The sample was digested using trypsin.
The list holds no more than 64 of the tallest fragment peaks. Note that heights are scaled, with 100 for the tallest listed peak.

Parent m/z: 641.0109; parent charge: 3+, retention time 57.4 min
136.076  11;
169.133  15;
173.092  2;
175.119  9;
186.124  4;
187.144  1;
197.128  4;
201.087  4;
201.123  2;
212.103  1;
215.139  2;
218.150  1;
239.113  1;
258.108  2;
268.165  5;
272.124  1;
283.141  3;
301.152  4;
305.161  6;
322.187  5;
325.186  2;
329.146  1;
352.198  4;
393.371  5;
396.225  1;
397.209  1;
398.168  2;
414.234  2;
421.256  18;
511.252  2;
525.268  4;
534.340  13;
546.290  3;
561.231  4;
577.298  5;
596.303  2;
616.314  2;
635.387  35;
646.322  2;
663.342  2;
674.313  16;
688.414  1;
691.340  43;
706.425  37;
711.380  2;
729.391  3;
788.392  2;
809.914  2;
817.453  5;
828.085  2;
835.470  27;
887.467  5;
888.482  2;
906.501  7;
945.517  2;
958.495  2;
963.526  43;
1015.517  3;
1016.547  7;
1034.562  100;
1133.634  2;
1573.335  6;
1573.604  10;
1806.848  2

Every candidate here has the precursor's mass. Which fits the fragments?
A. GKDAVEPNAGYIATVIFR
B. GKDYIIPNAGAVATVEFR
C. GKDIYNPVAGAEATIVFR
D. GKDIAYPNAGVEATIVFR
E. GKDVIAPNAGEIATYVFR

C (GKDIYNPVAGAEATIVFR). Ion matches (b and y): 7 for A, 6 for B, 20 for C, 10 for D and 5 for E.

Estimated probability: 0.99
Annotated peaks: Imm-Y at 136.076 | int. PV-CO at 169.133 | int. AT at 173.092 | y1 at 175.119 | b2 at 186.124 | int. TI-CO at 187.144 | int. PV at 197.128 | int. AE at 201.087 | int. NP at 212.103 | int. TI at 215.139 | int. GAE at 258.108 | int. PVA at 268.165 | int. AEA at 272.124 | b3-H2O at 283.141 | b3 at 301.152 | y2-NH3 at 305.161 | y2 at 322.187 | int. PVAG at 325.186 | int. AGAE at 329.146 | b4-H2O at 396.225 | b4-NH3 at 397.209 | b4 at 414.234 | y3 at 421.256 | int. PVAGAE at 525.268 | y4 at 534.340 | b5 at 577.298 | y5 at 635.387 | a6 at 663.342 | b6-NH3 at 674.313 | y6-H2O at 688.414 | b6 at 691.340 | y6 at 706.425 | b7 at 788.392 | y7-H2O at 817.453 | y7 at 835.470 | b8 at 887.467 | y8 at 906.501 | y9-H2O at 945.517 | b9 at 958.495 | y9 at 963.526 | b10 at 1015.517 | y10-H2O at 1016.547 | y10 at 1034.562 | y11 at 1133.634